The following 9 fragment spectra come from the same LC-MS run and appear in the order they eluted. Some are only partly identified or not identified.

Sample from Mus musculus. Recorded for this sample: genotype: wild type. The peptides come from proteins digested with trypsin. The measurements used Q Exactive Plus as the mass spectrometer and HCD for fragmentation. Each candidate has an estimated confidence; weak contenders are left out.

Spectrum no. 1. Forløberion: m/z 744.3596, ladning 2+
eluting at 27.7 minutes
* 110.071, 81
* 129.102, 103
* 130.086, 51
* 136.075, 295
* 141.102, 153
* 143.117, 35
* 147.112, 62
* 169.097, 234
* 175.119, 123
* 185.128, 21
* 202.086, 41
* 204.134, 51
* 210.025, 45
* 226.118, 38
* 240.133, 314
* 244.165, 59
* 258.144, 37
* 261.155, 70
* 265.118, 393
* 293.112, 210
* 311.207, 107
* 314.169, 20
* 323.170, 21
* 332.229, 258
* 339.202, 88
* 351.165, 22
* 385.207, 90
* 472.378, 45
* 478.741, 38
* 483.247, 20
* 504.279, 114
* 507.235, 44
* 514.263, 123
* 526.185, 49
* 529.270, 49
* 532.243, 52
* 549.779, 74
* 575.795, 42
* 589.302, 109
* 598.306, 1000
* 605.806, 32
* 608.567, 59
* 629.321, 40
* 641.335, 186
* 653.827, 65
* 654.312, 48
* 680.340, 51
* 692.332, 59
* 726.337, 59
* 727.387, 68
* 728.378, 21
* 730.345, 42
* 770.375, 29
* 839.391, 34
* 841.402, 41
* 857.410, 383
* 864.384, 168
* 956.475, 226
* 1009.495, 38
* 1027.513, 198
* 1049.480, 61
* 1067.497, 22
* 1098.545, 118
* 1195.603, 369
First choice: YEPAAVSEHGDK(cam)K [favoured]
Fragment matches: y1 147.11, y2 332.23, y4 504.28, y5 641.34, y6 770.38, y7 857.41, y8 956.48, y8++ 478.74, y9 1027.51, y9++ 514.26, y10 1098.55, y10++ 549.78, y11 1195.60, y11++ 598.31, b2 293.11, b5 532.24, y1-H2O 129.10, y1-NH3 130.09, y7-H2O 839.39, y9-H2O 1009.50, y11-H2O++ 589.30, y12-H2O++ 653.83, y12-NH3++ 654.31, a2 265.12, int(PA-CO) 141.10, int(PA) 169.10, int(PAA) 240.13, int(AVS) 258.14, int(PAAV) 339.20, imm H 110.07, imm Y 136.08

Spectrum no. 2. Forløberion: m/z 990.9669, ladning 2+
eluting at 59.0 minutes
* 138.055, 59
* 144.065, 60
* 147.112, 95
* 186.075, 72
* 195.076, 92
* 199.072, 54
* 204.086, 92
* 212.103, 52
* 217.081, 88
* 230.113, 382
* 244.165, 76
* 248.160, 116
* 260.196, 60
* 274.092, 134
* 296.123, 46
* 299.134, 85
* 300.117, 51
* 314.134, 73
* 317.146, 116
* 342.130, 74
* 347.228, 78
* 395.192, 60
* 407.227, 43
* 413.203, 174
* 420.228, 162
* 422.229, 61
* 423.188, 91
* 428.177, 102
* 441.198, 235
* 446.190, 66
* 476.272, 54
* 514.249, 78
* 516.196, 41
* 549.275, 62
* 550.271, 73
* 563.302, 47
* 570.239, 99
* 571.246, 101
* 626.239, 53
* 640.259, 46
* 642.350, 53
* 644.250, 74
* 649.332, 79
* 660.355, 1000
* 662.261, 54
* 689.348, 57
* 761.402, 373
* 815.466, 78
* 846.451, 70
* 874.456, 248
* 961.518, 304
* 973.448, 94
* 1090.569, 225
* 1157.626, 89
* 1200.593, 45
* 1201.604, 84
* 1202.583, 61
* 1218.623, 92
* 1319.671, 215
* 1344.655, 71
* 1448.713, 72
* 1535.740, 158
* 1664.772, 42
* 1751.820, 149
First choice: TQSESETQESLTPSEVTK [secure]
Fragment matches: y1 147.11, y2 248.16, y3 347.23, y4 476.27, y5 563.30, y6 660.36, y7 761.40, y9 961.52, y10 1090.57, y11 1218.62, y12 1319.67, y13 1448.71, y14 1535.74, y15 1664.77, y16 1751.82, b2 230.11, b3 317.15, b4 446.19, b6 662.26, y6-H2O 642.35, y11-NH3 1201.60, b2-H2O 212.10, b3-H2O 299.13, b3-NH3 300.12, b4-H2O 428.18, b5-NH3 516.20, b6-H2O 644.25, int(SE-H2O) 199.07, int(SE) 217.08, int(PSE-H2O) 296.12, int(PSE) 314.13, int(PSEV) 413.20, int(PSEVT) 514.25

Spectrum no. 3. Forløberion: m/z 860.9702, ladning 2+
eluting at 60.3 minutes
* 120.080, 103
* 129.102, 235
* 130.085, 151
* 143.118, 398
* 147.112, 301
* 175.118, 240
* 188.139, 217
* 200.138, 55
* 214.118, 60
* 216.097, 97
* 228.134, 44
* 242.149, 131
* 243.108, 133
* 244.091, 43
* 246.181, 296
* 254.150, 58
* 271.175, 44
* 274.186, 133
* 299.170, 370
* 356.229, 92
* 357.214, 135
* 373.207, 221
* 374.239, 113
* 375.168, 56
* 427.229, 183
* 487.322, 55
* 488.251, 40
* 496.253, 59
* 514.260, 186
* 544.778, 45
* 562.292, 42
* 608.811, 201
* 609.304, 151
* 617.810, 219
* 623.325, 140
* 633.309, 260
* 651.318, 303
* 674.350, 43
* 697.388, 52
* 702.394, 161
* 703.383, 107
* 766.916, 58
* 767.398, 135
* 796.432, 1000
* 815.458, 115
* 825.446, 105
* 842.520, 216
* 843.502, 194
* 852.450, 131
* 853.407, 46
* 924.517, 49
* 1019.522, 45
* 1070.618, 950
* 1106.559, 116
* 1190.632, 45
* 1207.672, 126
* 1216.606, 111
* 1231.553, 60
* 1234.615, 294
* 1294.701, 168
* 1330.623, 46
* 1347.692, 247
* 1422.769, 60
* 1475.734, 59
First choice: (cam)-LQQSHPLSASQIQVK [favoured]
Fragment matches: y1 147.11, y2 246.18, y3 374.24, y4 487.32, y10 1070.62, y11 1207.67, y12 1294.70, y13 1422.77, b2 299.17, b3 427.23, b4 514.26, b5 651.32, b9 1019.52, b10 1106.56, b11 1234.62, b11++ 617.81, b12 1347.69, b12++ 674.35, y1-H2O 129.10, y1-NH3 130.09, y3-H2O 356.23, y3-NH3 357.21, y14-H2O++ 766.92, y14-NH3++ 767.40, b4-H2O 496.25, b5-H2O 633.31, b10-H2O++ 544.78, b11-H2O 1216.61, b11-H2O++ 608.81, a1 143.12, a2 271.18, a5 623.33, p-NH3++ 852.45, int(QV-CO) 200.14, int(QS) 216.10, int(QV) 228.13, int(QI) 242.15

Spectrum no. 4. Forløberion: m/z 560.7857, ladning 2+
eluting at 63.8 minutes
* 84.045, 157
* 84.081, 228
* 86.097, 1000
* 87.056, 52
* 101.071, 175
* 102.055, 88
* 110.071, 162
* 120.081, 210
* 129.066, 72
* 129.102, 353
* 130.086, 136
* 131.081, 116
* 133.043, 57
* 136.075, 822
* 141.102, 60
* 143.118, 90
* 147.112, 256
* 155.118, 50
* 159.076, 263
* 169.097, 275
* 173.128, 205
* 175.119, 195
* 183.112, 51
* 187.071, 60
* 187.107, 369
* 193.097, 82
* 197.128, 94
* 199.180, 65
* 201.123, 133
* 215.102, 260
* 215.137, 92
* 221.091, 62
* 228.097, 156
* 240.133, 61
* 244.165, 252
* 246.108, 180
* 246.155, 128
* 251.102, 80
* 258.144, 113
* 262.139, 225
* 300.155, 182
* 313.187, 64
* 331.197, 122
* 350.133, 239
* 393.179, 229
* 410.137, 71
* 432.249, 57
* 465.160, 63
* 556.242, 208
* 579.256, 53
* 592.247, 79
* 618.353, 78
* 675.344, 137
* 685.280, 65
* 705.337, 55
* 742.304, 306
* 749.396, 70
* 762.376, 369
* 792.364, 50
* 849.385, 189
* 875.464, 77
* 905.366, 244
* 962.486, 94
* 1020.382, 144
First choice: TGSLSGWTSPK [secure]
Fragment matches: y1 147.11, y2 244.17, y3 331.20, y6 675.34, y7 762.38, y8 875.46, y9 962.49, b2 159.08, b3 246.11, y1-H2O 129.10, y1-NH3 130.09, y3-H2O 313.19, b3-H2O 228.10, a2 131.08, int(GSL-H2O) 240.13, int(GSL) 258.14, imm K-NH3 84.08, imm L/I 86.10

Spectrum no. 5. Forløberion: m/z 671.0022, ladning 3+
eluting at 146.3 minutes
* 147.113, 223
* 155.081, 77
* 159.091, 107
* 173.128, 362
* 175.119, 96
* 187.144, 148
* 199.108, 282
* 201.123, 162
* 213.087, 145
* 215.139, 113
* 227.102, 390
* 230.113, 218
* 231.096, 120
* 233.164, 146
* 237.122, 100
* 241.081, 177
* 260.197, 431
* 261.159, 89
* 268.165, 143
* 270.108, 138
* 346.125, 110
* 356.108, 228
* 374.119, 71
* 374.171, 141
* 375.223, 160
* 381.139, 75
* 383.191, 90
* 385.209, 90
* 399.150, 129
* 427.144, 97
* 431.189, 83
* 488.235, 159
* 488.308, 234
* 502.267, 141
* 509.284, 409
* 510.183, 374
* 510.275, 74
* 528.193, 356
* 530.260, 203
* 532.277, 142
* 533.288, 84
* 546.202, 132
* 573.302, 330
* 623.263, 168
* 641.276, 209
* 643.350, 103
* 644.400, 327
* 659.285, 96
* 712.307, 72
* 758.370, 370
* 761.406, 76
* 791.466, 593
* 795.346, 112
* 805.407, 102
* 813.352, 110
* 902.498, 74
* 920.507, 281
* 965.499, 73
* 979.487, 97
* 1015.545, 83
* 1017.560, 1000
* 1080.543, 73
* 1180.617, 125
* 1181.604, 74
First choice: EEN(deam)ATIATYPEFGVLDLK [secure]
Fragment matches: y1 147.11, y2 260.20, y3 375.22, y4 488.31, y6 644.40, y7 791.47, y8 920.51, y9 1017.56, y9++ 509.28, y10 1180.62, b3 374.12, b5 546.20, b6 659.29, y8-H2O 902.50, b2-H2O 241.08, b3-H2O 356.11, b4-H2O 427.14, b5-H2O 528.19, b6-H2O 641.28, a2 231.10, a3 346.13, int(TI-CO) 187.14, int(PE-CO) 199.11, int(TI) 215.14, int(PE) 227.10, int(PEF) 374.17, int(GVLD) 385.21, int(PEFG) 431.19, int(PEFGV) 530.26

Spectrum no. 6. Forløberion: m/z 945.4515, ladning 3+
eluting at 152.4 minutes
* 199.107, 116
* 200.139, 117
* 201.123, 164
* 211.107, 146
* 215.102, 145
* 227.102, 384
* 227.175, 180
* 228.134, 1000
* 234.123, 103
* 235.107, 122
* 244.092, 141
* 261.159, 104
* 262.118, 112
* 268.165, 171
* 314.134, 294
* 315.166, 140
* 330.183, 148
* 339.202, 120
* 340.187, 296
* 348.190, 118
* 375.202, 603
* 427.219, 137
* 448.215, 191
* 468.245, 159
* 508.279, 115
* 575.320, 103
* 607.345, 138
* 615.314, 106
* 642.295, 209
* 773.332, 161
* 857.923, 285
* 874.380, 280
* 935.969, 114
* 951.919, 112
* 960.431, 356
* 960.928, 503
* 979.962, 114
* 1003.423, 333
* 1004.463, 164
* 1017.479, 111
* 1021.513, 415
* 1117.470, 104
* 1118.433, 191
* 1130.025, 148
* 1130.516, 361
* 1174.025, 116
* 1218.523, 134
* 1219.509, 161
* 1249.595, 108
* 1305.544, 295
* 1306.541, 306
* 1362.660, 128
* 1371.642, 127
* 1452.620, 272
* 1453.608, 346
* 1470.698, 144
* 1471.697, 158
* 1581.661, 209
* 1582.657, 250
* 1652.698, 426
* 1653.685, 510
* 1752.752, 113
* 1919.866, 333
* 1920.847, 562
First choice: none found

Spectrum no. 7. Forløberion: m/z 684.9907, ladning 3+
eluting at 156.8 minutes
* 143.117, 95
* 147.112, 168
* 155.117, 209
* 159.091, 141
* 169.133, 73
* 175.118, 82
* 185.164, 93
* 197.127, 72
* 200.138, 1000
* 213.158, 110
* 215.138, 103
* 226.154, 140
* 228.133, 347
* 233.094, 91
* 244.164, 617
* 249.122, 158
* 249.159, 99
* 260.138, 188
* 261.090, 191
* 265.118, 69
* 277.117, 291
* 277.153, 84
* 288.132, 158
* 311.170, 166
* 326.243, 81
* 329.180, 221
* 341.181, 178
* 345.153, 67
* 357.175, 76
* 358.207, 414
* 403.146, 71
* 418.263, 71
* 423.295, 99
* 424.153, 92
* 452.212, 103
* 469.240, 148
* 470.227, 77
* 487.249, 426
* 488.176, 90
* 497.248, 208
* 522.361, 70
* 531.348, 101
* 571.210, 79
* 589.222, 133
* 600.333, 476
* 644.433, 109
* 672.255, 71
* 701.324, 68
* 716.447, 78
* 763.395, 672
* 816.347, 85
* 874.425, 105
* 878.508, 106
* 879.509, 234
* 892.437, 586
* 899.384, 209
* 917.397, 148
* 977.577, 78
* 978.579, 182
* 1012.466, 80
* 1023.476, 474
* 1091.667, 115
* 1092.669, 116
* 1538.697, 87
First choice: (cam)-GITWGEDTLMEYLENPK [favoured]
Fragment matches: y1 147.11, y2 244.16, y3 358.21, y4 487.25, y5 600.33, y6 763.40, y7 892.44, y8 1023.48, y13 1538.70, b2 228.13, b3 329.18, b6 701.32, b7 816.35, b8 917.40, y2-H2O 226.15, y3-NH3 341.18, y4-H2O 469.24, y4-NH3 470.23, y7-H2O 874.43, b3-H2O 311.17, b4-H2O 497.25, b8-H2O 899.38, b9-H2O 1012.47, a2 200.14, int(IT-H2O) 197.13, int(IT) 215.14, int(ME-CO) 233.09, int(YL-CO) 249.16, int(TW-CO) 260.14, int(ME) 261.09, int(YL) 277.15, int(TW) 288.13, int(TWG) 345.15, int(LEN) 357.18, int(GEDT) 403.15, int(MEY) 424.15, int(WGED) 488.18, imm W 159.09

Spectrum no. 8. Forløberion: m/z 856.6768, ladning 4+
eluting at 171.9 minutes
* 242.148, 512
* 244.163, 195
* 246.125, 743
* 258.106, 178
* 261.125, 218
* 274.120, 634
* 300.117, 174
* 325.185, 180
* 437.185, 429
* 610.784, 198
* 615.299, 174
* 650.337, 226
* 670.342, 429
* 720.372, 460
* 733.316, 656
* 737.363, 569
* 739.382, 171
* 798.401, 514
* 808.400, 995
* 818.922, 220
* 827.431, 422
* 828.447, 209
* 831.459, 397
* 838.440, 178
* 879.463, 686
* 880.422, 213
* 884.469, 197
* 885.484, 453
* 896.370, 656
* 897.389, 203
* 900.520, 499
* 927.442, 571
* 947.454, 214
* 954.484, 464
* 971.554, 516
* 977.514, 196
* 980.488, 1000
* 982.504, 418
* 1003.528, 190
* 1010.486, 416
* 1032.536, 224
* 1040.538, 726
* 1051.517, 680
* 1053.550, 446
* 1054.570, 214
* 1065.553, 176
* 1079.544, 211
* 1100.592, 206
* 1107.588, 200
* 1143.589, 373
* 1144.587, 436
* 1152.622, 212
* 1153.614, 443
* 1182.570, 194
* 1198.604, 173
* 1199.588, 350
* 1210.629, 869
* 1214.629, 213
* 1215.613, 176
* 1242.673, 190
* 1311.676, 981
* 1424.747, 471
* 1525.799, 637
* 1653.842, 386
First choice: IM(ox)NTEQYIQTMTWLQTLTGLLEQMQVHR at M+1 [probable] or IM(ox)NTEQYIQ(deam)TMTWLQTLTGLLEQMQVHR [outside chance] or IM(ox)NTEQYIQTMTWLQ(deam)TLTGLLEQMQVHR [outside chance]
Fragment matches (best match): y5 670.34, y6 798.40, y7 927.44, y8 1040.54, y9 1153.61, y10 1210.63, y11 1311.68, y12 1424.75, y13 1525.80, y14 1653.84, y14++ 827.43, y19++ 1143.59, b2 261.13, b6 733.32, b7 896.37, y14-NH3++ 818.92, y20-H2O++ 1198.60

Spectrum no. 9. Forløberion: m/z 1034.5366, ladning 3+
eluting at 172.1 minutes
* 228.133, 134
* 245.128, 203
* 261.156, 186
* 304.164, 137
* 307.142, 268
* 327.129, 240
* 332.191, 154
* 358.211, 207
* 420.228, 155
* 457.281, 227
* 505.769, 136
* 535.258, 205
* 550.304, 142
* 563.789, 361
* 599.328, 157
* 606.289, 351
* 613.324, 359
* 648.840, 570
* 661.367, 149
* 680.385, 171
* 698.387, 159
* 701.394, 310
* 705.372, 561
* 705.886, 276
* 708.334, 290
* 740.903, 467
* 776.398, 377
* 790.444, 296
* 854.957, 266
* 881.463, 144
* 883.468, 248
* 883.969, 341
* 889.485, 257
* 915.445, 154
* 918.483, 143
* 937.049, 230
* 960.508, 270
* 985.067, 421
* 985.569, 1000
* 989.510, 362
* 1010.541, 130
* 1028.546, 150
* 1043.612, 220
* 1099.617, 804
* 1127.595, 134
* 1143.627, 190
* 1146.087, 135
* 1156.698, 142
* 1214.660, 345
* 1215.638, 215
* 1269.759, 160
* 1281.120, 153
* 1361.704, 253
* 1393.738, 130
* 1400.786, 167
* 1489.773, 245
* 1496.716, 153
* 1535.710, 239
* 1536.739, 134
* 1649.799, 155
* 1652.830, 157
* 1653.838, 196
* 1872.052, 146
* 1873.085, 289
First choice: GFVPFLVSATAGTTVYGAFDPLLAVADIC(cam)K at M+1 [secure]
Fragment matches: y2 307.14, y3 420.23, y4 535.26, y5 606.29, y6 705.37, y7 776.40, y8 889.49, y10 1099.62, y10++ 550.30, y11 1214.66, y12 1361.70, y14 1489.77, y15 1652.83, y22++ 1127.60, b3 304.16, b6 661.37, y17-NH3++ 918.48, p-NH3+++ 1028.55, int(PFL) 358.21, int(VPFL) 457.28, y15 isotope 1653.84